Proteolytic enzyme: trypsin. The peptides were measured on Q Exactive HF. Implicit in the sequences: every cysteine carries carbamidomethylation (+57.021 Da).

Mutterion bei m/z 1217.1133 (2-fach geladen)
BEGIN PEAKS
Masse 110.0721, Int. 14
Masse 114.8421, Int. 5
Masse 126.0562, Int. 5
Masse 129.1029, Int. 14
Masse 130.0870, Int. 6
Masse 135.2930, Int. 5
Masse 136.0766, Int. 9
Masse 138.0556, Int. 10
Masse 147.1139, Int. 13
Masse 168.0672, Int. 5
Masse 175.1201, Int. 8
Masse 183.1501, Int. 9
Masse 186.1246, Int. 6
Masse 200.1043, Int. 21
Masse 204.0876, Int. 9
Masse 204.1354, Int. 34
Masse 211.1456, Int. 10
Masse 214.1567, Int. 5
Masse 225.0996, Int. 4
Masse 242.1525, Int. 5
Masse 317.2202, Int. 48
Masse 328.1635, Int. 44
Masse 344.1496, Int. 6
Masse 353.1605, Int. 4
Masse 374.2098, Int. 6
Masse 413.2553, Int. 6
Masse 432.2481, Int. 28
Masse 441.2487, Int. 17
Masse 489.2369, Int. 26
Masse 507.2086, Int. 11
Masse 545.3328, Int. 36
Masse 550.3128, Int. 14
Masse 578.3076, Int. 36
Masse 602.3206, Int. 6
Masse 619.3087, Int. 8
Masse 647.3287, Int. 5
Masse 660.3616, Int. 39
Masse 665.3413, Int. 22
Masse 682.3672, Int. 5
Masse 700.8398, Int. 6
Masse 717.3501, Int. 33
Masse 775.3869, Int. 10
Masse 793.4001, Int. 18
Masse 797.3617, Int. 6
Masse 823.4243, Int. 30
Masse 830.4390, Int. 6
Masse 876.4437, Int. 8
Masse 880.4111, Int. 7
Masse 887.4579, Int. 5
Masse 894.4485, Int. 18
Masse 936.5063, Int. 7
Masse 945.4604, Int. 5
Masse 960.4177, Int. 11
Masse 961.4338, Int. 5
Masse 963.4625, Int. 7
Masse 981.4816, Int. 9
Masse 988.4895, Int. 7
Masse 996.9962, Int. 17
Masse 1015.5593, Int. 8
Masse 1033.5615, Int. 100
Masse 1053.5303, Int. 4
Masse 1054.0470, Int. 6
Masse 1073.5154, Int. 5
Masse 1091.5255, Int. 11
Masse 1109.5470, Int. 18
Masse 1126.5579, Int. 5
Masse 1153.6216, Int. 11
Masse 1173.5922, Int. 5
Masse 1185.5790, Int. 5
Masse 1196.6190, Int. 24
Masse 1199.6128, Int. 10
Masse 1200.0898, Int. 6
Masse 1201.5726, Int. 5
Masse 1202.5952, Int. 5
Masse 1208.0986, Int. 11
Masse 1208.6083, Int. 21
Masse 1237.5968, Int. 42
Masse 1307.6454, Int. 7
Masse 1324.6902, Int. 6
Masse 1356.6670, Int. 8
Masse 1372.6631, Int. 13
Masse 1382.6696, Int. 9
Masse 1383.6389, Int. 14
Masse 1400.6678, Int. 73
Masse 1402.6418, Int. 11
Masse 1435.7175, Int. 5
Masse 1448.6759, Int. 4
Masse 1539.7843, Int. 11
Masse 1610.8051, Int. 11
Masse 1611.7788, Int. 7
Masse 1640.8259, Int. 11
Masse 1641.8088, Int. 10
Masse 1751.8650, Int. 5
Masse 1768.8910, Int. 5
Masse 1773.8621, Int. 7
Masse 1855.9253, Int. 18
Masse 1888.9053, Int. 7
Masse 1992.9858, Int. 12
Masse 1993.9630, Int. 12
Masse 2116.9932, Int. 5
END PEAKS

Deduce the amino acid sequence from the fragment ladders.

The precursor sits at m/z 1217.1133 with charge 2+, so the neutral mass is 2432.212 Da.

y ladder as read from the C-terminus, with water plus a proton (19.018) as the base:
y1 147.1139: +128.0961 = K
y2 204.1354: +57.0215 = G
y3 317.2202: +113.0848 = L/I
y4 432.2481: +115.0279 = D
y5 545.3328: +113.0847 = L/I
y6 660.3616: +115.0288 = D
y7 823.4243: +163.0627 = Y
y8 936.5063: +113.0820 = L/I
y9 1033.5615: +97.0552 = P
y10 1196.6190: +163.0575 = Y
y11 1324.6902: +128.0712 = Q
y13 1539.7843: +215.0941 = possibly N + T, or Q + S (order not shown)
y14 1640.8259: +101.0416 = T
y15 1768.8910: +128.0651 = Q
y16 1855.9253: +87.0343 = S
y17 1992.9858: +137.0605 = H
Intact peptide (MH+) less the final y ion: 440.23 = an open gap

b series, N-terminal end first, starting from the mass of a proton (1.007):
b2 200.1043: +199.0970 = possibly A + Q (order not shown)
b3 328.1635: +128.0592 = Q
b4 441.2487: +113.0852 = L/I
b5 578.3076: +137.0589 = H
b6 665.3413: +87.0337 = S
b7 793.4001: +128.0588 = Q
b8 894.4485: +101.0484 = T
b9 981.4816: +87.0331 = S
b10 1109.5470: +128.0654 = Q
b11 1237.5968: +128.0498 = Q
b12 1400.6678: +163.0710 = Y
b14 1610.8051: +210.1373 = possibly L/I + P (order not shown)
b15 1773.8621: +163.0570 = Y
b16 1888.9053: +115.0432 = D

These steps get as far as <199.0970>QLHSQTSQQYPLYDLDLGK, leaving the gaps open. L is written for L/I.

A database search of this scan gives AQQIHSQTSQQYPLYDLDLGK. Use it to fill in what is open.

199.0970: AQ, 199.096 by calculation
Total: 2432.197 Da calculated, 2432.212 Da from the precursor.

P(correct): 0.99
Peaks accounted for:
ion	m/z
y9	1033.5615
b12	1400.6678
y3	317.2202
b3	328.1635
b11	1237.5968
y6	660.3616
y5	545.3328
b5	578.3076
y2	204.1354
int PLYDLD	717.3501
y7	823.4243
y4	432.2481
int PLYD	489.2369
y10	1196.6190
b6	665.3413
precursor-NH3²⁺	1208.6083
b2	200.1043
b10	1109.5470
b7	793.4001
y16	1855.9253
b8	894.4485
b4	441.2487
y17²⁺	996.9962
b12-NH3	1383.6389
a5	550.3128
imm. H	110.0721
y1-H2O	129.1029
y1	147.1139
a12	1372.6631
y17	1992.9858
precursor-H2O²⁺	1208.0986
y14	1640.8259
int YDLD	507.2086
b10-H2O	1091.5255
b14	1610.8051
y13	1539.7843
int PL	211.1456
b7-H2O	775.3869
imm. Y	136.0766
b9	981.4816
b12-H2O	1382.6696
int PL-CO	183.1501
y9-H2O	1015.5593
b8-H2O	876.4437
b11²⁺	619.3087
b16	1888.9053
y17-NH3²⁺	988.4895
b9-H2O	963.4625
y8	936.5063
b15	1773.8621
y1-NH3	130.0870
a4	413.2553
int YPL	374.2098
y2-H2O	186.1246
y11	1324.6902
int DLD	344.1496
int PLYDL	602.3206
b12²⁺	700.8398
y15	1768.8910
b18	2116.9932
int QI	242.1525
y15-NH3	1751.8650
b6-H2O	647.3287
int QI-CO	214.1567
y12-NH3	1435.7175
y18²⁺	1053.5303
int HS	225.0996
int HSQ	353.1605